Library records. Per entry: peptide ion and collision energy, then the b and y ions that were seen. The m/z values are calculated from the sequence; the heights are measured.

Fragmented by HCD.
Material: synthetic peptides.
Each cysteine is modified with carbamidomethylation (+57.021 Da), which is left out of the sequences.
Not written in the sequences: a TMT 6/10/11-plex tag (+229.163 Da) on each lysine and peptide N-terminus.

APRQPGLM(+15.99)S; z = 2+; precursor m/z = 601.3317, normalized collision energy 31
mass=253.085;height=24 <y2>
mass=301.207;height=81 <b1>
mass=341.714;height=28 <b4 2+>
mass=366.169;height=6 <y3>
mass=418.751;height=10 <b6 2+>
mass=475.293;height=42 <b7 2+>
mass=520.244;height=49 <y5>
mass=548.810;height=78 <b8 2+>
mass=554.361;height=19 <b3>
mass=648.302;height=5 <y6>
mass=682.420;height=25 <b4>
mass=836.494;height=8 <b6>
mass=901.456;height=100 <y8>
mass=949.578;height=20 <b7>

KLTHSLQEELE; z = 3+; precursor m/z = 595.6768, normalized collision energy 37
mass=148.060;height=33 <y1>
mass=261.145;height=20 <y2>
mass=294.218;height=6 <b1 2+>
mass=350.760;height=6 <b2 2+>
mass=401.284;height=16 <b3 2+>
mass=469.813;height=58 <b4 2+>
mass=513.329;height=100 <b5 2+>
mass=569.871;height=72 <b6 2+>
mass=587.428;height=8 <b1>
mass=633.900;height=62 <b7 2+>
mass=698.422;height=55 <b8 2+>
mass=700.512;height=4 <b2>
mass=762.943;height=39 <b9 2+>
mass=801.560;height=5 <b3>
mass=938.619;height=3 <b4>

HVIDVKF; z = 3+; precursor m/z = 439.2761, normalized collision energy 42
mass=166.086;height=3 <y1>
mass=184.118;height=8 <b1 2+>
mass=233.652;height=2 <b2 2+>
mass=347.708;height=6 <b4 2+>
mass=367.229;height=100 <b1>
mass=466.298;height=37 <b2>
mass=523.344;height=20 <y2>
mass=579.382;height=2 <b3>
mass=622.413;height=7 <y3>
mass=694.409;height=9 <b4>
mass=737.440;height=7 <y4>

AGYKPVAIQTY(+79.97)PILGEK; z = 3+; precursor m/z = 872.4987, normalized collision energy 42
mass=301.207;height=14 <b1>
mass=358.229;height=13 <b2>
mass=376.276;height=63 <y1>
mass=439.779;height=39 <b4 2+>
mass=488.305;height=6 <b5 2+>
mass=505.318;height=14 <y2>
mass=521.292;height=18 <b3>
mass=537.839;height=65 <b6 2+>
mass=562.340;height=79 <y3>
mass=573.358;height=100 <b7 2+>
mass=629.900;height=38 <b8 2+>
mass=675.424;height=64 <y4>
mass=693.929;height=39 <b9 2+>
mass=744.453;height=14 <b10 2+>
mass=788.508;height=11 <y5>
mass=865.968;height=3 <b11 2+>
mass=878.550;height=26 <b4>
mass=885.561;height=56 <y6>
mass=975.603;height=2 <b5>
mass=1074.671;height=9 <b6>
mass=1128.590;height=3 <y7>
mass=1145.708;height=14 <b7>
mass=1258.792;height=5 <b8>